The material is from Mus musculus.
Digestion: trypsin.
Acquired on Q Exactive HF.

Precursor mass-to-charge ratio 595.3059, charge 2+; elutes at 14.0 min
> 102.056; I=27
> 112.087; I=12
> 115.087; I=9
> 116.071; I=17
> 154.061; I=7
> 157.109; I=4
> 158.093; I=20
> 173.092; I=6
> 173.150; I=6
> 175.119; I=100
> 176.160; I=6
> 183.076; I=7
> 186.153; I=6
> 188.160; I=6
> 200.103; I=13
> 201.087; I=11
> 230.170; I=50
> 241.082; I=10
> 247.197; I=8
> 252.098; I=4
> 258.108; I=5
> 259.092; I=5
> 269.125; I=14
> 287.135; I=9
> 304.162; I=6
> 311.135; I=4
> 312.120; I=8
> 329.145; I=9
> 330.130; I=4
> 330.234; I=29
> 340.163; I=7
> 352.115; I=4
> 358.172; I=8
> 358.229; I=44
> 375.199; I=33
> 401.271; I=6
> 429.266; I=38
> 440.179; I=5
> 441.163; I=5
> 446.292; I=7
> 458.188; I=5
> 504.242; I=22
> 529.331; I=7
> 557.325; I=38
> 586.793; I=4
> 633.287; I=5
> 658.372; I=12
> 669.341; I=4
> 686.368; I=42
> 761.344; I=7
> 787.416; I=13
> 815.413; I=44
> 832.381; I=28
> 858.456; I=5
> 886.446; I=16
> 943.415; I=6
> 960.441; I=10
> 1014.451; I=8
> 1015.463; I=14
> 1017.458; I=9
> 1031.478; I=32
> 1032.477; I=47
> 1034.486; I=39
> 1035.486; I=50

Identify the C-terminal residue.
Residue: arginine (R).

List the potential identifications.
(tmt)-QAQEEAER, 99%

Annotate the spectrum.
102.056: immonium E
112.087: immonium R-NH3
157.109: y1-H2O
158.093: y1-NH3
173.092: int EA-CO
175.119: y1
183.076: int EA-H2O
200.103: int AQ
201.087: int EA
230.170: cleaved tag
241.082: int EE-H2O
258.108: int QE
259.092: int EE
287.135: y2-NH3
304.162: y2
311.135: int AQE-H2O
312.120: int EEA-H2O
329.145: int AQE
330.130: int EEA
330.234: a1
358.172: y3-NH3
358.229: b1
375.199: y3
401.271: a2
429.266: b2
458.188: int AQEE
504.242: y4
529.331: a3
557.325: b3
586.793: p-NH3²⁺
633.287: y5
658.372: a4
669.341: b4-NH3
686.368: b4
761.344: y6
787.416: a5
815.413: b5
832.381: y7
858.456: a6
886.446: b6

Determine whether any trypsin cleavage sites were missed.
No missed cleavages.